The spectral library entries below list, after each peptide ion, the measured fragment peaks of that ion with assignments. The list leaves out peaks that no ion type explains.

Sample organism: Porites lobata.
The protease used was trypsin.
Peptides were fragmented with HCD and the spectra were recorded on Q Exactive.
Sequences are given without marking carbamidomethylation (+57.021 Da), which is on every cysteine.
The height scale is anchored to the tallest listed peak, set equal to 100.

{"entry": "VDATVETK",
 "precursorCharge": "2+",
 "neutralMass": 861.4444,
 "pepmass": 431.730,
 "Mz": [72.082, 74.061, 84.045, 84.081, 102.055, 129.102, 130.086, 147.113, 187.108, 215.103, 248.160, 288.119, 359.192, 369.177, 377.202, 476.271, 577.320, 648.356, 763.383],
 "int": [100, 8, 6, 8, 5, 16, 6, 15, 16, 18, 11, 1, 4, 4, 4, 4, 3, 12, 7],
 "annotation": ["imm(V)", "imm(T)", "imm(E-H2O)", "imm(K-NH3)", "imm(E)", "y1-H2O", "y1-NH3", "y1", "a2", "b2", "y2", "int. DAT", "y3-H2O", "b4-H2O", "y3", "y4", "y5", "y6", "y7"]}
Match confidence: very strong, 99%

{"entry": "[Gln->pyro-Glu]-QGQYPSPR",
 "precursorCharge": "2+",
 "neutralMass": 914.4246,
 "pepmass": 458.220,
 "Mz": [70.066, 84.045, 101.071, 136.076, 169.061, 175.119, 228.632, 297.119, 456.256],
 "int": [60, 17, 20, 100, 7, 48, 6, 52, 56],
 "annotation": ["imm(P)", "a1", "imm(Q)", "imm(Y)", "b2", "y1", "y4++", "b3", "y4"]}
Match confidence: strong, 90%

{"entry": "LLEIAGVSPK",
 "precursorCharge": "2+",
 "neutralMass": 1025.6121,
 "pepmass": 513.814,
 "Mz": [72.081, 84.045, 84.081, 86.097, 102.055, 129.102, 130.086, 147.113, 159.113, 185.092, 185.128, 187.108, 199.180, 215.139, 226.155, 227.175, 228.134, 243.134, 244.165, 331.197, 356.218, 487.288, 558.324, 671.409, 782.440, 800.451, 913.537],
 "int": [12, 3, 3, 100, 4, 6, 2, 6, 3, 3, 2, 2, 69, 6, 3, 33, 2, 8, 14, 14, 9, 10, 20, 13, 4, 29, 4],
 "annotation": ["imm(V)", "imm(E-H2O)", "imm(K-NH3)", "imm(L/I)", "imm(E)", "y1-H2O", "y1-NH3", "y1", "int. VS-CO", "int. SP", "int. IA", "int. VS", "a2", "int. LE-CO", "y2-H2O", "b2", "int. AGV", "int. LE", "y2", "y3", "b3", "y5", "y6", "y7", "y8-H2O", "y8", "y9"]}
Match confidence: very strong, 99%

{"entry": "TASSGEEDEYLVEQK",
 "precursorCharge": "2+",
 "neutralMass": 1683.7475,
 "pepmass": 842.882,
 "Mz": [129.102, 130.086, 136.076, 145.097, 147.076, 147.113, 157.061, 173.092, 175.071, 187.071, 201.123, 229.118, 242.113, 257.160, 258.145, 260.124, 275.171, 316.114, 329.145, 357.176, 361.135, 386.203, 404.214, 503.282, 515.208, 616.367, 747.834, 779.430, 833.875, 908.470, 1023.498, 1135.523, 1152.542, 1281.583, 1338.605, 1425.637, 1512.673],
 "int": [29, 15, 17, 99, 15, 40, 9, 100, 14, 15, 8, 14, 17, 17, 34, 27, 37, 8, 12, 8, 13, 76, 58, 60, 8, 34, 8, 32, 10, 20, 37, 10, 44, 18, 42, 24, 26],
 "annotation": ["y1-H2O", "y1-NH3", "imm(Y)", "a2", "int. SS-CO", "y1", "int. SS-H2O", "b2", "int. SS", "int. GE", "int. VE-CO", "int. VE", "b3-H2O", "y2-H2O", "y2-NH3", "b3", "y2", "int. GEE", "b4-H2O", "int. VEQ", "int. SSGE", "y3-H2O", "y3", "y4", "b6-H2O", "y5", "y13-H2O++", "y6", "prec-H2O++", "y7", "y8", "y9-NH3", "y9", "y10", "y11", "y12", "y13"]}
Match confidence: very strong, 99%

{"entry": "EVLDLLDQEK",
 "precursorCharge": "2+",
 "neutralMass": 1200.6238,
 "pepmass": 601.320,
 "Mz": [84.081, 86.097, 101.071, 102.055, 129.102, 130.086, 147.113, 199.180, 201.123, 211.108, 227.175, 229.118, 244.093, 258.108, 258.145, 276.155, 324.191, 342.202, 357.176, 373.135, 386.203, 387.187, 404.214, 439.219, 457.230, 470.261, 486.220, 501.228, 502.213, 519.241, 552.302, 570.312, 632.325, 745.408, 842.423, 843.412, 860.435, 973.519],
 "int": [3, 94, 1, 8, 3, 4, 9, 3, 100, 19, 3, 68, 4, 3, 6, 6, 13, 12, 5, 3, 7, 11, 12, 22, 6, 1, 3, 1, 1, 35, 3, 1, 40, 31, 1, 1, 42, 33],
 "annotation": ["imm(K-NH3)", "imm(L/I)", "imm(Q)", "a1", "y1-H2O", "y1-NH3", "y1", "int. LL-CO", "a2", "b2-H2O", "int. LL", "b2", "int. DQ", "int. QE", "y2-H2O", "y2", "b3-H2O", "b3", "int. LDQ", "int. DQE", "y3-H2O", "y3-NH3", "y3", "b4-H2O", "b4", "int. LLDQ", "int. LDQE", "y4-H2O", "y4-NH3", "y4", "b5-H2O", "b5", "y5", "y6", "y7-H2O", "y7-NH3", "y7", "y8"]}
Match confidence: very strong, 99%